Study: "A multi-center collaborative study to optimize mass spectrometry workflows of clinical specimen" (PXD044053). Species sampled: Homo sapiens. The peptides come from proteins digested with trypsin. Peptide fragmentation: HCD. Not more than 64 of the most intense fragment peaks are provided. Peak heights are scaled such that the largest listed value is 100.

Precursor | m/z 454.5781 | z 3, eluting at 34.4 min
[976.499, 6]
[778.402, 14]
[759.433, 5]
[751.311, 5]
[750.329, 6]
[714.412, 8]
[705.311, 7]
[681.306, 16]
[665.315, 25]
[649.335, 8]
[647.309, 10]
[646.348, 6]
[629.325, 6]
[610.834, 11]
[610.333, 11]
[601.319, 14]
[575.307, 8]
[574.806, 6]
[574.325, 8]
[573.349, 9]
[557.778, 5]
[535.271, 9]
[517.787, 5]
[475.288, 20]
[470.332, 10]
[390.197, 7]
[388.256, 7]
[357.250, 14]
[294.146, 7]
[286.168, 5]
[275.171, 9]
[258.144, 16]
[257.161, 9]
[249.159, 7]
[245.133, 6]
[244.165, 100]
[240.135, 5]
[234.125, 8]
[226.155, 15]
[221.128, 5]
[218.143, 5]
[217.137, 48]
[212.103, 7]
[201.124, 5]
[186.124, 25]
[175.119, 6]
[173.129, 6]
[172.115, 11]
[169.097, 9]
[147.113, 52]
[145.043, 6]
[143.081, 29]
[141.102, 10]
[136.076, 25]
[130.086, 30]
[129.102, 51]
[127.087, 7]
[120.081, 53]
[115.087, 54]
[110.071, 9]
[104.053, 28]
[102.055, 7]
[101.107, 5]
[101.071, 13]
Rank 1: NVNFQK[+57.0215]AINEK (confidence 0.90)
Monoisotopic mass: 1360.7099 Da
Precursor mass error: +1.9 ppm
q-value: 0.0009
Residues whose order the peaks leave open: N1-V2, F4-Q5, A7-I8, N9-E10
Peak assignments:
  101.071 Imm-Q
  101.107 Imm-K
  102.055 Imm-E
  120.081 Imm-F
  129.102 y1-H2O
  130.086 y1-NH3
  147.113 y1
  186.124 a2
  258.144 y2-H2O
  390.197 y3
  517.787 y8++
  535.271 b9-NH3++
  574.325 y5
  574.806 y9++
  575.307 y9++ 13C
  759.433 y6